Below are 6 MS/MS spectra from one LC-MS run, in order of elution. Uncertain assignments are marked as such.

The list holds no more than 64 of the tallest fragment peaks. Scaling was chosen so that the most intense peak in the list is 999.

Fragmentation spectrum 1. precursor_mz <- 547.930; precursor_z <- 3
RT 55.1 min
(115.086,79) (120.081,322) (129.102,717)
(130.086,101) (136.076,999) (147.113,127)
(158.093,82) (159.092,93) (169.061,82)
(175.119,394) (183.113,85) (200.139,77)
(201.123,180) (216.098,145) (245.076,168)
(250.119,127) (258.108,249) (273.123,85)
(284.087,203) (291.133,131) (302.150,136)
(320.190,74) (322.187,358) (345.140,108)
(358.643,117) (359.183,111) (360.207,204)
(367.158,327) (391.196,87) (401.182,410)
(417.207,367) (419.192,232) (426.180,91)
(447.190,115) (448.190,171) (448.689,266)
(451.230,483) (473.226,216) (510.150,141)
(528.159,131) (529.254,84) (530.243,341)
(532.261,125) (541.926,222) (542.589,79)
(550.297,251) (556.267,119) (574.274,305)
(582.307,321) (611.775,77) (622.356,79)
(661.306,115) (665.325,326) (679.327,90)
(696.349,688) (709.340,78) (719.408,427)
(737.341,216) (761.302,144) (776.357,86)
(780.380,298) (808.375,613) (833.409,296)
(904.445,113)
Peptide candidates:
1. RNAMTYAHNYLMR at M+1 (0.99)
Formula: C70H109N23O19S2
Calculated mass: 1639.7712 Da
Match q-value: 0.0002
Protein: Gelsolin-like domain-containing protein (NEMVEDRAFT_v1g243391, A7S7K4)
Stretches of unproven order: R1-M4, L11-M12
Peaks accounted for:
(115.086,79) [?] (120.081,322) [?] (129.102,717) [?]
(130.086,101) [?] (136.076,999) [Imm-Y] (147.113,127) [?]
(158.093,82) [y(1)-NH3] (159.092,93) [?] (169.061,82) [?]
(175.119,394) [y(1)] (183.113,85) [?] (200.139,77) [?]
(201.123,180) [?] (216.098,145) [?] (245.076,168) [?]
(250.119,127) [?] (258.108,249) [?] (273.123,85) [?]
(284.087,203) [?] (291.133,131) [?] (302.150,136) [?]
(320.190,74) [?] (322.187,358) [?] (345.140,108) [?]
(358.643,117) [?] (359.183,111) [?] (360.207,204) [?]
(367.158,327) [?] (391.196,87) [NYL internal] (401.182,410) [?]
(417.207,367) [y(6)²⁺] (419.192,232) [?] (426.180,91) [?]
(447.190,115) [?] (448.190,171) [?] (448.689,266) [?]
(451.230,483) [?] (473.226,216) [b(4)] (510.150,141) [?]
(528.159,131) [?] (529.254,84) [?] (530.243,341) [b(9)²⁺]
(532.261,125) [?] (541.926,222) [prec-NH3³⁺] (542.589,79) [?]
(550.297,251) [?] (556.267,119) [b(5)-H2O] (574.274,305) [b(5)]
(582.307,321) [y(4)] (611.775,77) [b(10)²⁺] (622.356,79) [?]
(661.306,115) [?] (665.325,326) [?] (679.327,90) [y(5)-NH3]
(696.349,688) [y(5)] (709.340,78) [a(6)] (719.408,427) [?]
(737.341,216) [b(6)] (761.302,144) [?] (776.357,86) [?]
(780.380,298) [a(7)] (808.375,613) [b(7)] (833.409,296) [y(6)]
(904.445,113) [y(7)]

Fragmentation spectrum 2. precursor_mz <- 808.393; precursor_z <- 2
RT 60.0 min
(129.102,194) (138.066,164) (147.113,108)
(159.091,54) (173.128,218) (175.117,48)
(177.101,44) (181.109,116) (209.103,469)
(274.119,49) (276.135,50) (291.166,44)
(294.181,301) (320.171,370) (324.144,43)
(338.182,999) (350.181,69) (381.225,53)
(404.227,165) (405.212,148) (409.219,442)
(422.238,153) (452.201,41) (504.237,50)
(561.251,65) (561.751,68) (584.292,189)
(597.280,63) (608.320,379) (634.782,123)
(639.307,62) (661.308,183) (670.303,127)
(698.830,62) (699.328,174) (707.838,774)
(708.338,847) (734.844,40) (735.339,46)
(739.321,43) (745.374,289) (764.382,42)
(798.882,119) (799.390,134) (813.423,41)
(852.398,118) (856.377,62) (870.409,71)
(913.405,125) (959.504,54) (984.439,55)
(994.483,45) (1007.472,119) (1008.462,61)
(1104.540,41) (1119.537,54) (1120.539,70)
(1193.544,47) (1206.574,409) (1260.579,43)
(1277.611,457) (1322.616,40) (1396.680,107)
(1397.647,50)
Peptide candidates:
1. SLHASC(cam)TIHWQFK at M+1 (0.99)
Formula: C73H107N21O19S
Calculated mass: 1613.7773 Da
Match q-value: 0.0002
Protein: Uncharacterized protein (NEMVEDRAFT_v1g238047, A7RG96)
Stretches of unproven order: T7-I8
Peaks accounted for:
(129.102,194) [y(1)-H2O] (138.066,164) [?] (147.113,108) [y(1)]
(159.091,54) [Imm-W] (173.128,218) [a(2)] (175.117,48) [?]
(177.101,44) [?] (181.109,116) [HA-CO internal] (209.103,469) [HA internal]
(274.119,49) [?] (276.135,50) [QF internal] (291.166,44) [?]
(294.181,301) [y(2)] (320.171,370) [b(3)-H2O] (324.144,43) [HW internal]
(338.182,999) [b(3)] (350.181,69) [?] (381.225,53) [a(4)]
(404.227,165) [y(3)-H2O] (405.212,148) [y(3)-NH3] (409.219,442) [b(4)]
(422.238,153) [y(3)] (452.201,41) [HWQ internal] (504.237,50) [b(9)²⁺]
(561.251,65) [?] (561.751,68) [?] (584.292,189) [?]
(597.280,63) [b(10)²⁺] (608.320,379) [y(4)] (634.782,123) [?]
(639.307,62) [y(10)²⁺] (661.308,183) [b(11)²⁺] (670.303,127) [?]
(698.830,62) [y(11)-H2O²⁺] (699.328,174) [y(11)-NH3²⁺] (707.838,774) [y(11)²⁺]
(708.338,847) [y(11)²⁺ isotope] (734.844,40) [b(12)²⁺] (735.339,46) [b(12)²⁺ isotope]
(739.321,43) [b(7)-H2O] (745.374,289) [y(5)] (764.382,42) [y(12)²⁺]
(798.882,119) [prec-H2O²⁺] (799.390,134) [prec-NH3²⁺] (813.423,41) [?]
(852.398,118) [b(8)-H2O] (856.377,62) [?] (870.409,71) [b(8)]
(913.405,125) [?] (959.504,54) [y(7)] (984.439,55) [?]
(994.483,45) [?] (1007.472,119) [b(9)] (1008.462,61) [?]
(1104.540,41) [?] (1119.537,54) [y(8)] (1120.539,70) [y(8) isotope]
(1193.544,47) [b(10)] (1206.574,409) [y(9)] (1260.579,43) [y(10)-NH3]
(1277.611,457) [y(10)] (1322.616,40) [?] (1396.680,107) [?]
(1397.647,50) [y(11)-NH3]

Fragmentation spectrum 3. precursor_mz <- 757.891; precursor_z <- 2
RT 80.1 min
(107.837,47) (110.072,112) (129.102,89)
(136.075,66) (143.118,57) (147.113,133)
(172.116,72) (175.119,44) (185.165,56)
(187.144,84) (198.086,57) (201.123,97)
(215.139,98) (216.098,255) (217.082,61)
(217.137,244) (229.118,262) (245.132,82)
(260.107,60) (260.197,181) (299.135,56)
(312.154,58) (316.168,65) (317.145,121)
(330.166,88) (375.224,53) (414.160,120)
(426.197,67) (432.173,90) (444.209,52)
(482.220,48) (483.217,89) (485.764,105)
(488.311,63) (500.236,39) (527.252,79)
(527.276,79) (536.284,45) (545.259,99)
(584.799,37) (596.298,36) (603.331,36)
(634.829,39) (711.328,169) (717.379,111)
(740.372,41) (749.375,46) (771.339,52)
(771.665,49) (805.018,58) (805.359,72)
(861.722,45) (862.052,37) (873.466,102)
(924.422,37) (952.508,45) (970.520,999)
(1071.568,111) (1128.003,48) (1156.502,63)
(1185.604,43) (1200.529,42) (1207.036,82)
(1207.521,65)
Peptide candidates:
1. IDTNTPGVNDLDLK (0.75)
Peaks accounted for:
(107.837,47) [?] (110.072,112) [?] (129.102,89) [y(1)-H2O]
(136.075,66) [?] (143.118,57) [?] (147.113,133) [y(1)]
(172.116,72) [?] (175.119,44) [?] (185.165,56) [?]
(187.144,84) [?] (198.086,57) [TN-H2O internal] (201.123,97) [a(2)]
(215.139,98) [?] (216.098,255) [TN internal] (217.082,61) [DT internal]
(217.137,244) [?] (229.118,262) [b(2)] (245.132,82) [?]
(260.107,60) [?] (260.197,181) [y(2)] (299.135,56) [TNT-H2O internal]
(312.154,58) [b(3)-H2O] (316.168,65) [?] (317.145,121) [TNT internal]
(330.166,88) [b(3)] (375.224,53) [y(3)] (414.160,120) [?]
(426.197,67) [b(4)-H2O] (432.173,90) [DTNT internal] (444.209,52) [b(4)]
(482.220,48) [?] (483.217,89) [PGVND internal] (485.764,105) [y(9)²⁺]
(488.311,63) [y(4)] (500.236,39) [?] (527.252,79) [?]
(527.276,79) [?] (536.284,45) [y(10)²⁺] (545.259,99) [b(5)]
(584.799,37) [y(11)-NH3²⁺] (596.298,36) [?] (603.331,36) [y(5)]
(634.829,39) [y(12)-H2O²⁺] (711.328,169) [?] (717.379,111) [y(6)]
(740.372,41) [?] (749.375,46) [prec-NH3²⁺] (771.339,52) [?]
(771.665,49) [?] (805.018,58) [?] (805.359,72) [?]
(861.722,45) [?] (862.052,37) [?] (873.466,102) [y(8)]
(924.422,37) [?] (952.508,45) [y(9)-H2O] (970.520,999) [y(9)]
(1071.568,111) [y(10)] (1128.003,48) [?] (1156.502,63) [?]
(1185.604,43) [y(11)] (1200.529,42) [?] (1207.036,82) [?]
(1207.521,65) [?]

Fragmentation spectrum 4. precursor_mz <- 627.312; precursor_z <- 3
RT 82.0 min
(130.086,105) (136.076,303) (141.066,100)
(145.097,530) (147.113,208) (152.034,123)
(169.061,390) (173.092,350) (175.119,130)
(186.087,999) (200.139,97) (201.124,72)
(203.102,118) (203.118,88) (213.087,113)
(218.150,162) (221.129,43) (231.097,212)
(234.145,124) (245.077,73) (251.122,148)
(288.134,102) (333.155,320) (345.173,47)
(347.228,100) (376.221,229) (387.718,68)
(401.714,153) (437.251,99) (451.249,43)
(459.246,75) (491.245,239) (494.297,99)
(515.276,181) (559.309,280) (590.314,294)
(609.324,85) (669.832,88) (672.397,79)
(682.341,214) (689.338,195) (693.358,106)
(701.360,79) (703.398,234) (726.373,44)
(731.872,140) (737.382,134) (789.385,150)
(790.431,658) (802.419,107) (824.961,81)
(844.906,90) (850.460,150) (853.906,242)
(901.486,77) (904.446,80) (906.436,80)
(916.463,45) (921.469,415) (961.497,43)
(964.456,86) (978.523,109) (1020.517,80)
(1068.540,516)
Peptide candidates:
1. TAEDVGFDKEDIPDLSK at M+1 (0.90)
Formula: C81H127N19O32
Calculated mass: 1877.8895 Da
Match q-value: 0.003
Protein: ENTH domain-containing protein (NEMVEDRAFT_v1g129323, A7SS13)
Stretches of unproven order: T1-A2, G6-K9, E10-D11, P13-D14
Peaks accounted for:
(130.086,105) [y(1)-NH3] (136.076,303) [?] (141.066,100) [?]
(145.097,530) [a(2)] (147.113,208) [y(1)] (152.034,123) [?]
(169.061,390) [?] (173.092,350) [b(2)] (175.119,130) [?]
(186.087,999) [?] (200.139,97) [?] (201.124,72) [?]
(203.102,118) [?] (203.118,88) [?] (213.087,113) [?]
(218.150,162) [?] (221.129,43) [?] (231.097,212) [?]
(234.145,124) [y(2)] (245.077,73) [?] (251.122,148) [?]
(288.134,102) [?] (333.155,320) [?] (345.173,47) [?]
(347.228,100) [y(3)] (376.221,229) [?] (387.718,68) [?]
(401.714,153) [?] (437.251,99) [?] (451.249,43) [?]
(459.246,75) [?] (491.245,239) [?] (494.297,99) [?]
(515.276,181) [?] (559.309,280) [y(5)] (590.314,294) [?]
(609.324,85) [?] (669.832,88) [?] (672.397,79) [y(6)]
(682.341,214) [y(12)²⁺] (689.338,195) [?] (693.358,106) [?]
(701.360,79) [?] (703.398,234) [?] (726.373,44) [?]
(731.872,140) [y(13)²⁺] (737.382,134) [?] (789.385,150) [y(14)²⁺]
(790.431,658) [?] (802.419,107) [?] (824.961,81) [?]
(844.906,90) [y(15)-H2O²⁺] (850.460,150) [?] (853.906,242) [y(15)²⁺]
(901.486,77) [?] (904.446,80) [?] (906.436,80) [?]
(916.463,45) [y(8)] (921.469,415) [?] (961.497,43) [?]
(964.456,86) [?] (978.523,109) [?] (1020.517,80) [?]
(1068.540,516) [?]

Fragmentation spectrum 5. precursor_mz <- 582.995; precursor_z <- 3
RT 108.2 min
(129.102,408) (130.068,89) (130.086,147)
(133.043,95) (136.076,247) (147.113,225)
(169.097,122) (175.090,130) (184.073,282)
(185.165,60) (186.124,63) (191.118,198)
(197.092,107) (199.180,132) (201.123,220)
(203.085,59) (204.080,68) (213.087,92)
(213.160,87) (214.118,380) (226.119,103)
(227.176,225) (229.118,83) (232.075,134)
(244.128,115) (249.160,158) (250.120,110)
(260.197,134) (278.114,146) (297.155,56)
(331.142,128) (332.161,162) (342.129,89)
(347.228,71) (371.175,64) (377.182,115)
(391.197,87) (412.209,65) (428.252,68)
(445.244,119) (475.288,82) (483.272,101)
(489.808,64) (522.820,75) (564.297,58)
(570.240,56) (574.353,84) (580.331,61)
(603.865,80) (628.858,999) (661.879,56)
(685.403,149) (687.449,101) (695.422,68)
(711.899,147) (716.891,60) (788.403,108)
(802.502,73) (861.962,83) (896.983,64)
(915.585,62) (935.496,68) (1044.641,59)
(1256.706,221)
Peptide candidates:
1. VNYLPDELDKVISIK at M+1 (0.99)
Formula: C80H132N18O25
Calculated mass: 1744.9611 Da
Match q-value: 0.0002
Protein: Ubiquitin carboxyl-terminal hydrolase 7 (NEMVEDRAFT_v1g172482, A7SNG8)
Stretches of unproven order: V1-N2, D9-I12
Peaks accounted for:
(129.102,408) [y(1)-H2O] (130.068,89) [?] (130.086,147) [y(1)-NH3]
(133.043,95) [?] (136.076,247) [Imm-Y] (147.113,225) [y(1)]
(169.097,122) [?] (175.090,130) [?] (184.073,282) [?]
(185.165,60) [?] (186.124,63) [a(2)] (191.118,198) [?]
(197.092,107) [b(2)-NH3] (199.180,132) [?] (201.123,220) [?]
(203.085,59) [?] (204.080,68) [?] (213.087,92) [?]
(213.160,87) [?] (214.118,380) [b(2)] (226.119,103) [?]
(227.176,225) [?] (229.118,83) [?] (232.075,134) [?]
(244.128,115) [?] (249.160,158) [?] (250.120,110) [?]
(260.197,134) [y(2)] (278.114,146) [?] (297.155,56) [?]
(331.142,128) [?] (332.161,162) [?] (342.129,89) [PDE internal]
(347.228,71) [y(3)] (371.175,64) [?] (377.182,115) [b(3)]
(391.197,87) [NYL internal] (412.209,65) [?] (428.252,68) [?]
(445.244,119) [?] (475.288,82) [?] (483.272,101) [?]
(489.808,64) [?] (522.820,75) [y(9)²⁺] (564.297,58) [?]
(570.240,56) [PDELD internal] (574.353,84) [?] (580.331,61) [y(10)²⁺]
(603.865,80) [?] (628.858,999) [y(11)²⁺] (661.879,56) [?]
(685.403,149) [y(12)²⁺] (687.449,101) [?] (695.422,68) [?]
(711.899,147) [?] (716.891,60) [?] (788.403,108) [?]
(802.502,73) [y(7)] (861.962,83) [?] (896.983,64) [?]
(915.585,62) [y(8)] (935.496,68) [?] (1044.641,59) [y(9)]
(1256.706,221) [y(11)]

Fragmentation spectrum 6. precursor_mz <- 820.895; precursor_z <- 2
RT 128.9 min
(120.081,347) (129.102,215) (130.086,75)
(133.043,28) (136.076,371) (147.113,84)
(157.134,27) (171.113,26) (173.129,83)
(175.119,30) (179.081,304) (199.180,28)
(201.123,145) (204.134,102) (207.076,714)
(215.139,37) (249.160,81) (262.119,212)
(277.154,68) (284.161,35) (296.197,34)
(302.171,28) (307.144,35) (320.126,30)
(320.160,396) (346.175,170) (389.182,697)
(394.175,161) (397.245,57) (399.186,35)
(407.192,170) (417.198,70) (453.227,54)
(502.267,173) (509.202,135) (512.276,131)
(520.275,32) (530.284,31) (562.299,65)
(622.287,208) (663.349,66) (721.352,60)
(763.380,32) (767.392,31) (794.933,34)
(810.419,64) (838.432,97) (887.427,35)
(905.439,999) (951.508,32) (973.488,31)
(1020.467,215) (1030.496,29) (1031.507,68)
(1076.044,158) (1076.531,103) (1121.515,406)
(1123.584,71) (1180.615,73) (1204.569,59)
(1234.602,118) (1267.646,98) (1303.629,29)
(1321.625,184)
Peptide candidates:
1. (carb)-YLSLTDPSVLDSC(cam)K (0.90)
Formula: C70H113N17O26S
Calculated mass: 1639.7763 Da
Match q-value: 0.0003
Stretches of unproven order: P7-S8
Peaks accounted for:
(120.081,347) [?] (129.102,215) [y(1)-H2O] (130.086,75) [y(1)-NH3]
(133.043,28) [Imm-C(cam)] (136.076,371) [Imm-Y] (147.113,84) [y(1)]
(157.134,27) [?] (171.113,26) [?] (173.129,83) [LS-CO internal]
(175.119,30) [?] (179.081,304) [a(1)] (199.180,28) [?]
(201.123,145) [LS internal] (204.134,102) [?] (207.076,714) [b(1)]
(215.139,37) [LT internal] (249.160,81) [?] (262.119,212) [?]
(277.154,68) [?] (284.161,35) [PSV internal] (296.197,34) [?]
(302.171,28) [SLT internal] (307.144,35) [y(2)] (320.126,30) [?]
(320.160,396) [b(2)] (346.175,170) [?] (389.182,697) [b(3)-H2O]
(394.175,161) [y(3)] (397.245,57) [PSVL internal] (399.186,35) [DPSV internal]
(407.192,170) [b(3)] (417.198,70) [SLTD internal] (453.227,54) [y(8)²⁺]
(502.267,173) [b(4)-H2O] (509.202,135) [y(4)] (512.276,131) [?]
(520.275,32) [b(4)] (530.284,31) [?] (562.299,65) [?]
(622.287,208) [y(5)] (663.349,66) [?] (721.352,60) [y(6)]
(763.380,32) [?] (767.392,31) [?] (794.933,34) [?]
(810.419,64) [?] (838.432,97) [?] (887.427,35) [y(8)-H2O]
(905.439,999) [y(8)] (951.508,32) [?] (973.488,31) [?]
(1020.467,215) [y(9)] (1030.496,29) [?] (1031.507,68) [?]
(1076.044,158) [?] (1076.531,103) [?] (1121.515,406) [y(10)]
(1123.584,71) [?] (1180.615,73) [?] (1204.569,59) [?]
(1234.602,118) [y(11)] (1267.646,98) [?] (1303.629,29) [y(12)-H2O]
(1321.625,184) [y(12)]

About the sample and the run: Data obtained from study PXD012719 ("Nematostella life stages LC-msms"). Sample origin: Nematostella vectensis. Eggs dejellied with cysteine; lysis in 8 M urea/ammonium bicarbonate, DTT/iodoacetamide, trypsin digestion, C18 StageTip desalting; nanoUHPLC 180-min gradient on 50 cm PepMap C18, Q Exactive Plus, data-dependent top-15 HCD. Proteins were digested with trypsin. MS2 fragmentation method: HCD.